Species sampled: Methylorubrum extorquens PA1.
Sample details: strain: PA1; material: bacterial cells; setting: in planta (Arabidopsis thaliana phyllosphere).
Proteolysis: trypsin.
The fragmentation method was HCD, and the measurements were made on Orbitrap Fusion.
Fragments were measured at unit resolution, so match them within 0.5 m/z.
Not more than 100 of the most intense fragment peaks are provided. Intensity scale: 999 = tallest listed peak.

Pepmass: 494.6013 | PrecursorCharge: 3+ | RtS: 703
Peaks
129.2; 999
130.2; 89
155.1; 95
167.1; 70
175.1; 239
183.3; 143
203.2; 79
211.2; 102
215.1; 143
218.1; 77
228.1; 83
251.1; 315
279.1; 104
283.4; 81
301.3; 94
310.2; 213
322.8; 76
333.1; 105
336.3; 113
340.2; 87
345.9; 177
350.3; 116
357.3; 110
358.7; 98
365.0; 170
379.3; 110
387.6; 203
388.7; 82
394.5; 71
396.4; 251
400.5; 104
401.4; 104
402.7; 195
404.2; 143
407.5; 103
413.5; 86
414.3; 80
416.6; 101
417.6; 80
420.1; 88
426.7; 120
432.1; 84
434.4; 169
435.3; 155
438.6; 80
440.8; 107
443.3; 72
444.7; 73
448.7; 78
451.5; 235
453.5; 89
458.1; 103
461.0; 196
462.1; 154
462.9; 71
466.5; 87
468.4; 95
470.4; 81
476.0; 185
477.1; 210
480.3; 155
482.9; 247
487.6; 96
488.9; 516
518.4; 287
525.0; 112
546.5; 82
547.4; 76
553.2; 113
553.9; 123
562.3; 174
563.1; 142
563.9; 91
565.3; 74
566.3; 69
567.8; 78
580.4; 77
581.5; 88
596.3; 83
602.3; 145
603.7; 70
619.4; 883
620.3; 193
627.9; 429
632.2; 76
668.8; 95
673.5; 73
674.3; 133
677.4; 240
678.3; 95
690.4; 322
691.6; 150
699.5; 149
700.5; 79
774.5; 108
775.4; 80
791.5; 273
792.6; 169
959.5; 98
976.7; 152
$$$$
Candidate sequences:
- KVMFGQTATNTKR [0.99]
Modifications: none | Matched intensity: 29% | Bond coverage: 9 of 12 | Neutral mass: 1480.782 Da | Order not fixed by the main ion series: G5-Q6, N10-K12
Peaks accounted for: 175.1 = y1, 211.2 = b2-NH3, 228.1 = b2, 345.9 = y6^2, 396.4 = y7^2, 482.9 = b9^2, 518.4 = y4, 562.3 = y10^2, 619.4 = y5, 620.3 = y5 isotope, 627.9 = y11^2, 677.4 = y12^2, 690.4 = y6, 691.6 = y6 isotope, 791.5 = y7, 792.6 = y7 isotope, 976.7 = y9